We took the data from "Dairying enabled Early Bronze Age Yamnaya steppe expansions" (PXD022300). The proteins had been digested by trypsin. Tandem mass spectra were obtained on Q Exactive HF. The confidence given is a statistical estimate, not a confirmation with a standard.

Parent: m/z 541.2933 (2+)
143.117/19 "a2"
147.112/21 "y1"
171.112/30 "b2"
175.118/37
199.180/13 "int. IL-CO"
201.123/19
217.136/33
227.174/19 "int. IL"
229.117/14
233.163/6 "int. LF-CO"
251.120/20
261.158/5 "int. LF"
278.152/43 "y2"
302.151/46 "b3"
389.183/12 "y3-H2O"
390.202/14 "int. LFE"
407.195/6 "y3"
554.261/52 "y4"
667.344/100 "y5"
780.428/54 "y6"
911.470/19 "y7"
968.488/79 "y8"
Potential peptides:
* LGMILFEMK [0.99]
PTMs: none
Explained intensity: 81%
Cleavages seen: 8 of 8
Observed mass: 1080.572 Da